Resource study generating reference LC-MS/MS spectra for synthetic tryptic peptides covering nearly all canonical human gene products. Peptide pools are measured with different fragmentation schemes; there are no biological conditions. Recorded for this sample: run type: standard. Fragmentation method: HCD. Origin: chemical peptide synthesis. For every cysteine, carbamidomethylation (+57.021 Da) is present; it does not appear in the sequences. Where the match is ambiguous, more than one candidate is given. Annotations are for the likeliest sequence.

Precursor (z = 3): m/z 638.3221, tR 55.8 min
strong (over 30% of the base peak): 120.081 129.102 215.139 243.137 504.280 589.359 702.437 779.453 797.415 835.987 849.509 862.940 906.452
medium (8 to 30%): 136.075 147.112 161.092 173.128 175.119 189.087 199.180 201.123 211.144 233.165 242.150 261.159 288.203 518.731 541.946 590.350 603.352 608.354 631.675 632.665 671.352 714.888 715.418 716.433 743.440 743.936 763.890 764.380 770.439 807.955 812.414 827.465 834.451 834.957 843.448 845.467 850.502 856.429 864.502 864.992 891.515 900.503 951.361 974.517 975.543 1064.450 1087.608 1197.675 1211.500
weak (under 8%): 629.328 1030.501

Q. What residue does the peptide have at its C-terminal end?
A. It is lysine (K).

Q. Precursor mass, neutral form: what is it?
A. Subtract 1.00728 from the m/z and multiply the result by 3: 1911.944 Da.

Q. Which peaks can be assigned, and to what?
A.
147.112 y1 +K
589.359 y5
702.437 y6 +L
849.509 y7 +F
797.415 y14(2+)
862.940 y15(2+) +M
906.452 y16(2+) +S
189.087 b2 +TS
951.361 b9
1064.450 b10 +L
1211.500 b11 +F
129.102 y1-18
161.092 a2
120.081 Imm-F

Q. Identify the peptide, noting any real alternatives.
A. TSMGDRDMGLFLSLIEK [confident, 99%]

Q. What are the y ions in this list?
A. y1, y5, y6, y7, y14, y15 and y16.

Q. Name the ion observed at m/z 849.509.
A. m/z 849.509 is labelled y7, which refers to the last 7 residues (FLSLIEK), charge 1+.